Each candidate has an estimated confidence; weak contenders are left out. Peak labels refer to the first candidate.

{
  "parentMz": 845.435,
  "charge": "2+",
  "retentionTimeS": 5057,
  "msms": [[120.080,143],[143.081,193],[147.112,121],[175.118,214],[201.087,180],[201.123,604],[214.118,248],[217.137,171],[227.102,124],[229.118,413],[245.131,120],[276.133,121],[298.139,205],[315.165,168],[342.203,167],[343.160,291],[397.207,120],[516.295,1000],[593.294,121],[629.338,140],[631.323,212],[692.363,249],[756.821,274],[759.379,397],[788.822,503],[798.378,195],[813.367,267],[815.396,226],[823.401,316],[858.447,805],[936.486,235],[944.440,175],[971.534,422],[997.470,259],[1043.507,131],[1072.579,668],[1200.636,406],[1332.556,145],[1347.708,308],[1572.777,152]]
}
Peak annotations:
y1 175.118
y4 516.295
y5 631.323
y6 759.379
y7 858.447
y8 971.534
y9 1072.579
y10 1200.636
y11 1347.708
b2 143.081
b3 214.118
b4 343.160
b8-NH3 815.396
a4 315.165
int(AE) 201.087
int(LM-CO) 217.137
int(LM) 245.131
int(FQ) 276.133
imm(F) 120.080
Top candidate: AAAEFQTIVQDPLMR
Conf.: near certain, 99%
Next best: none close
Mods: none; Theoretical neutral mass: 1688.8556 Da; Backbone bonds with an ion: 11 of 14; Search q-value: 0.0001; Protein: ARID domain-containing protein (AXG93_1962s1690, A0A176WG42); Location: 783-797; Organism: Marchantia polymorpha; Stretches of unproven order: P12-M14

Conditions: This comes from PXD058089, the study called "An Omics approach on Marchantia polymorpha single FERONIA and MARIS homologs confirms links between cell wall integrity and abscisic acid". The origin of the sample is Marchantia polymorpha. The sample: run type: fraction series; material: thallus with rhizoids; pooled conditions: Tak-1, Tak-2, Mpfer-1, Mpmri-1; extract: strong cation exchange fractionation; fraction: SCX fraction 5. Protein digestion was performed with trypsin. Spectra were recorded on Q Exactive Plus using HCD fragmentation.